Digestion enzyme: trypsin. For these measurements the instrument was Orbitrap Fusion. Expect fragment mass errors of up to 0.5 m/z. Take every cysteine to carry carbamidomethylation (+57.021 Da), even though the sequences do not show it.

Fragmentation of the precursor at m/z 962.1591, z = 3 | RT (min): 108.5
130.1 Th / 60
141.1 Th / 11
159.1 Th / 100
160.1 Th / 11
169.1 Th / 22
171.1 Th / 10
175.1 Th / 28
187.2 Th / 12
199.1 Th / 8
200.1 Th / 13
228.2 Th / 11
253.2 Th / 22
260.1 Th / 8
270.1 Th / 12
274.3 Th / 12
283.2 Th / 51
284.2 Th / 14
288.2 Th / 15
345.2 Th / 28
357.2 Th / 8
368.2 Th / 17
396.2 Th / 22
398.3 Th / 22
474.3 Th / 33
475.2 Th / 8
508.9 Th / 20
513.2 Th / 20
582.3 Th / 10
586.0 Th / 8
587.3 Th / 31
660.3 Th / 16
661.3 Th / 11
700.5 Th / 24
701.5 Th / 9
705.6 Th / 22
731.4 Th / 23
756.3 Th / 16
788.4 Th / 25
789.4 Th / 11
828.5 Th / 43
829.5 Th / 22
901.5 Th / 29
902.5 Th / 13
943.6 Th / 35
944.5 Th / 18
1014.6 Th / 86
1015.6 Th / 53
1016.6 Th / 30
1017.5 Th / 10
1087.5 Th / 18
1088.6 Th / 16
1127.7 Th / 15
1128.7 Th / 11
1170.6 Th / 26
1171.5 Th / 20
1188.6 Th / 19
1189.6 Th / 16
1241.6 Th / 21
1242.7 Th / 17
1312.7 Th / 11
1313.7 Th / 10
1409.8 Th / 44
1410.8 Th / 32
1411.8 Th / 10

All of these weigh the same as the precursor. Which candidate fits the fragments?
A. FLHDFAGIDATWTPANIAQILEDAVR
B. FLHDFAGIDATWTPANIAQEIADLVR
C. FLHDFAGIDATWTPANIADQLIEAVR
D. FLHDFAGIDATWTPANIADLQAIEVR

C
The counts of b and y ions that match are 22 for A, 21 for B, 26 for C and 23 for D.

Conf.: near certain, 99%
Annotated peaks: {"159.1": "immonium W", "1014.6": "y9", "1015.6": "y9 iso1", "1409.8": "y13", "828.5": "y7", "943.6": "y8", "474.3": "y4", "1410.8": "y13 iso1", "587.3": "y5", "901.5": "b8", "345.2": "y3", "175.1": "y1", "1170.6": "b11-H2O", "788.4": "b7", "700.5": "y6", "731.4": "b6", "705.6": "y13²⁺", "829.5": "y7 iso1", "398.3": "b3", "1241.6": "y11", "508.9": "b9²⁺", "513.2": "b4", "1171.5": "b11-H2O iso1", "1188.6": "b11", "1087.5": "b10", "944.5": "y8 iso1", "1242.7": "y11 iso1", "660.3": "b5", "756.3": "y14²⁺", "1189.6": "b11 iso1", "1088.6": "b10 iso1", "1127.7": "y10", "902.5": "b8 iso1", "200.1": "b3²⁺", "274.3": "y2", "1312.7": "y12 or y24²⁺", "1128.7": "y10 iso1", "789.4": "b7 iso1", "701.5": "y6 iso1", "475.2": "y4 iso1"}